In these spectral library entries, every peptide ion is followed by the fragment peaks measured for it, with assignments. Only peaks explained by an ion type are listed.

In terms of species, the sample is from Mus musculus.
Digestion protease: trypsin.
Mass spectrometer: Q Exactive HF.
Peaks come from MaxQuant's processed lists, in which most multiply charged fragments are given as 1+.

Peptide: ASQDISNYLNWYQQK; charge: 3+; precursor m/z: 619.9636
> 129.101,153 = y1-H2O
> 130.086,127 = y1-NH3
> 131.081,61 = a2
> 136.075,999 = imm. Y
> 147.112,101 = y1
> 159.077,72 = b2
> 159.091,360 = imm. W
> 183.111,51 = int(IS-H2O)
> 200.139,70 = int(LN-CO)
> 201.122,152 = int(IS)
> 202.081,108 = int(SN)
> 216.097,59 = int(SQ)
> 228.133,53 = int(LN)
> 229.117,67 = int(DI)
> 244.093,163 = int(QD)
> 257.159,92 = y2-H2O
> 258.144,240 = y2-NH3
> 273.134,138 = int(NW-CO)
> 275.171,205 = y2
> 292.129,78 = int(YQ)
> 301.129,117 = int(NW)
> 331.124,130 = int(SQD)
> 357.176,53 = int(QDI)
> 365.146,102 = int(SNY)
> 384.150,57 = b4-H2O
> 385.217,213 = y3-H2O
> 386.200,308 = y3-NH3
> 402.161,224 = b4
> 403.229,114 = y3
> 464.192,111 = int(NWY)
> 515.243,58 = b5
> 566.294,468 = y4
> 716.322,62 = b7
> 752.374,221 = y5
> 849.388,180 = y6-NH3
> 866.417,496 = y6
> 979.507,79 = y7
Confidence: 99%

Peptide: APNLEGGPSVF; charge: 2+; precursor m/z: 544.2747
> 86.096,421 = imm. L/I
> 87.055,57 = imm. N
> 102.055,49 = imm. E
> 120.080,999 = imm. F
> 141.102,51 = a2
> 166.086,751 = y1
> 212.103,117 = int(PN)
> 283.139,68 = b3
> 368.229,53 = a4
> 396.221,85 = b4
> 525.269,78 = b5
> 639.306,93 = b7
> 805.378,54 = b9-H2O
Confidence: 99%

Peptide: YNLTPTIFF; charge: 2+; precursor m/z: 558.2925
> 86.096,286 = imm. L/I
> 120.081,999 = imm. F
> 136.076,113 = imm. Y
> 166.086,222 = y1
> 181.097,103 = int(TP-H2O)
> 199.108,35 = int(TP)
> 215.139,71 = int(LT)
> 278.113,104 = b2
> 294.181,71 = int(LTP-H2O)
> 312.191,63 = int(LTP)
> 313.153,121 = y2
> 492.247,37 = b4
Confidence: 98%

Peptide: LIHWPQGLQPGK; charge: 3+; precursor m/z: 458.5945
> 101.071,224 = imm. Q
> 110.071,323 = imm. H
> 129.102,239 = y1-H2O
> 130.086,101 = y1-NH3
> 147.113,230 = y1
> 159.091,199 = imm. W
> 186.124,57 = y2-H2O
> 199.181,144 = a2
> 204.134,246 = y2
> 283.140,117 = int(PQG)
> 283.176,71 = y3-H2O
> 299.170,61 = int(QGL)
> 301.186,999 = y3
> 346.221,66 = b3-H2O
> 364.233,419 = b3
> 411.234,107 = y4-H2O
> 412.219,249 = y4-NH3
> 429.245,74 = y4
> 437.228,216 = int(IHW)
> 522.317,100 = a4
> 550.311,176 = b4
> 599.347,122 = y6
> 710.384,68 = y7-NH3
> 824.453,70 = y8
Confidence: 95%